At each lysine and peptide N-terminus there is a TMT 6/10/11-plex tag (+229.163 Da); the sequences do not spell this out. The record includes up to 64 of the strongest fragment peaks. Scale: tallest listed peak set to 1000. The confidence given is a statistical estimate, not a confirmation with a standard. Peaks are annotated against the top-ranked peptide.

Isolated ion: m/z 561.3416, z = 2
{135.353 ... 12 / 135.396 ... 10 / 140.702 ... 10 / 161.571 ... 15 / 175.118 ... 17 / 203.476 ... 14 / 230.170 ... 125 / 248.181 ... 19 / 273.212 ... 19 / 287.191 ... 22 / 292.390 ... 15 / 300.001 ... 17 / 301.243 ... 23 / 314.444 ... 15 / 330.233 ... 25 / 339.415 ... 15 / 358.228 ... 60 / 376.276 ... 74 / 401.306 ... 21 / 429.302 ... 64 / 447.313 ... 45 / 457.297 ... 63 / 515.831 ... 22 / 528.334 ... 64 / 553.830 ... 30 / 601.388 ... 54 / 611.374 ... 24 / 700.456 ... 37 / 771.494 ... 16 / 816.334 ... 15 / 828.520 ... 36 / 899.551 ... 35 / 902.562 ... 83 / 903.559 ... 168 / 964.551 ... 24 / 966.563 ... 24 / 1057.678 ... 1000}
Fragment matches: 376.28 is y1 +K; 447.31 is y2 +A; 287.19 is b1 +G; 358.23 is b2 +A; 457.30 is b3 +V; 528.33 is b4 +A; 601.39 is y4-CH4SO; 700.46 is y5-CH4SO; 771.49 is y6-CH4SO; 611.37 is b5-CH4SO; 330.23 is a2; 429.30 is a3; 230.17 is cleaved tag
Proposed peptide: GAVAM[Oxidation]AK
Match probability: 0.99
Error: +0.6 ppm | Share of listed intensity explained: 29% | Backbone bonds with an ion: 6 of 6 | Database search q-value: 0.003

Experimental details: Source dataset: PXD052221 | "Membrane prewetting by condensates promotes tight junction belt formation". The sample derives from Canis lupus familiaris. Recorded for this sample: strain: MDCK-II. Digestion was done with trypsin. Spectrometer: Orbitrap Fusion Lumos.